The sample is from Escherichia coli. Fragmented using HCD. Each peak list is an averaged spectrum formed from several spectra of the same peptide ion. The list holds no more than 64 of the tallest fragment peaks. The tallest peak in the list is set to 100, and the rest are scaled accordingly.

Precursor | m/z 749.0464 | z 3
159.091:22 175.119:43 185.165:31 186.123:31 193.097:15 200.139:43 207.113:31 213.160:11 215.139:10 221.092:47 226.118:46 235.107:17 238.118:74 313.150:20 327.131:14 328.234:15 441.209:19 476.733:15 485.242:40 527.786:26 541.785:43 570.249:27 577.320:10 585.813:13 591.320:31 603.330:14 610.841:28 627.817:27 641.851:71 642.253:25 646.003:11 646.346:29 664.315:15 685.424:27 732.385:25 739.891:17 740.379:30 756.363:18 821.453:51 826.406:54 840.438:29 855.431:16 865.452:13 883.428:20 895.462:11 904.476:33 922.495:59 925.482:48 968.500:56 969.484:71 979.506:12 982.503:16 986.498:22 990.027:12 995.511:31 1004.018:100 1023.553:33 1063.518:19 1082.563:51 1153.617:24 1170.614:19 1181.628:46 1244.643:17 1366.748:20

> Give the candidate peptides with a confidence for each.
AKKPDNWEIVGKPQSQEAYG
Conf.: very high

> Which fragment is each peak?
- 159.09: W immonium
- 200.14: b(2)
- 221.09: y(2)-H2O
- 313.15: int(PQS)
- 327.13: int(PDN)
- 328.23: b(3)
- 441.21: int(PQSQ)
- 476.73: b(8)-NH3^2
- 485.24: b(8)^2
- 541.79: b(9)^2
- 570.25: int(PQSQE)
- 591.32: b(10)^2
- 642.25: int(PDNWE)
- 840.44: b(7)
- 895.46: b(16)-NH3^2
- 968.50: b(17)^2
- 969.48: b(8)
- 995.51: b(18)-NH3^2
- 1004.02: b(18)^2
- 1082.56: b(9)
- 1181.63: b(10)
- 1366.75: b(12)

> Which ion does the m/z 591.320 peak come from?
The ion at m/z 591.320 is b(10)^2, corresponding to the first 10 residues (AKKPDNWEIV), charge 2+.

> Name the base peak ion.
You are looking at b(18)^2 at m/z 1004.018, which corresponds to the first 18 residues (AKKPDNWEIVGKPQSQEA), charge 2+.